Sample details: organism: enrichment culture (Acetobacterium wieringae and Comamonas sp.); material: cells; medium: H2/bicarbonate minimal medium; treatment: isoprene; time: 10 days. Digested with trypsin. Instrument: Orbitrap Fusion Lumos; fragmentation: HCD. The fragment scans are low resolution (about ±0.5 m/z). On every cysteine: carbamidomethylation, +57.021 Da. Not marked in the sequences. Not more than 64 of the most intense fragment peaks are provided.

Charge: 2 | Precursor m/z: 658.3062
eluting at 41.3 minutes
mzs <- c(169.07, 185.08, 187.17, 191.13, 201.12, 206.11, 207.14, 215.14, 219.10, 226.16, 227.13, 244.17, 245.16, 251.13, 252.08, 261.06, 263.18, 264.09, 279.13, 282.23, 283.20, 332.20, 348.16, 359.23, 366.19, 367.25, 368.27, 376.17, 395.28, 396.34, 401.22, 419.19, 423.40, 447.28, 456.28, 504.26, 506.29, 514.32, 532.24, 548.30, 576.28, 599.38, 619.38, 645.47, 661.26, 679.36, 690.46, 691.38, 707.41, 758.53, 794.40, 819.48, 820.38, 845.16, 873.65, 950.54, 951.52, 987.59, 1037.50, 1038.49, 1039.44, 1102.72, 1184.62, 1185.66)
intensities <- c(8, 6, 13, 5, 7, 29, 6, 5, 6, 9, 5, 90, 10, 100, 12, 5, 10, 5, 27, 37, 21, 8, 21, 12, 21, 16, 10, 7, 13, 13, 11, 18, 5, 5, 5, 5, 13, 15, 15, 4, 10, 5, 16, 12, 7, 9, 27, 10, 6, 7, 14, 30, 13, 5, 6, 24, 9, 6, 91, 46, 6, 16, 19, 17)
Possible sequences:
* MFSMEALFDPK (99%)
Modified residues: none | Calculated mass: 1314.5988 Da | Precursor error: -0.7 ppm | Intensity explained: 58% | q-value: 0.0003
Peak assignments: 226.16 y2-H2O+; 244.17 y2+; 251.13 a2+; 261.06 b2-H2O+; 279.13 b2+; 348.16 b3-H2O+; 359.23 y3+; 366.19 b3+; 506.29 y4+; 619.38 y5+; 679.36 b6-H2O+; 690.46 y6+; 691.38 y6+ iso1; 819.48 y7+; 820.38 y7+ iso1; 950.54 y8+; 951.52 y8+ iso1; 1037.50 y9+; 1038.49 y9+ iso1; 1184.62 y10+; 1185.66 y10+ iso1